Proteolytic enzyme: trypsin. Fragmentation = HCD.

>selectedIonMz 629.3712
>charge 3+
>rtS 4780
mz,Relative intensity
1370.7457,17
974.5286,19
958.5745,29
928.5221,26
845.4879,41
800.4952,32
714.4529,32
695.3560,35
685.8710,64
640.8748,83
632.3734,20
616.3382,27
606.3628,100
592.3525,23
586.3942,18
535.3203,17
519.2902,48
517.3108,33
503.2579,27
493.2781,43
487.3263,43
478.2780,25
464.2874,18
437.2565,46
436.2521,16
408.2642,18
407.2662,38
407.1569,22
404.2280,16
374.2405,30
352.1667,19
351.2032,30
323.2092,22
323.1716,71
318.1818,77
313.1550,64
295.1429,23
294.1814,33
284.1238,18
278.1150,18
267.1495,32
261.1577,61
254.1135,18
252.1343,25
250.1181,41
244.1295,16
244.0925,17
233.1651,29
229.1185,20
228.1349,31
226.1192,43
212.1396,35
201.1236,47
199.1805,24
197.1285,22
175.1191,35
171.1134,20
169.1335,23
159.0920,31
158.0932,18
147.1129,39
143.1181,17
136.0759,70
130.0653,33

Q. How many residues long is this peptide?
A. It contains 18 residues.

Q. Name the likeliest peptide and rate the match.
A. AAGPPVIPPQLMQVLLNK [0.99]

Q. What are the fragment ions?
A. y1 147.1129; int AGP 226.1192; y2-NH3 244.1295; int GPP 252.1343; y2 261.1577; int PPV 294.1814; int PPQ 323.1716; int GPPV 351.2032; y3 374.2405; int PPVI 407.2662; y4 487.3263; b6 493.2781; y5 586.3942; y10++ 592.3525; b7 606.3628; int PVIPPQ 632.3734; y11++ 640.8748; int PPQLMQ 695.3560; y6 714.4529; y7 845.4879; b10 928.5221; y8 958.5745

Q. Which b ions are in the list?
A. b6, b7 and b10.

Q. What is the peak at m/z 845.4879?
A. m/z 845.4879 corresponds to y7, i.e. the last 7 residues (MQVLLNK), charge 1+.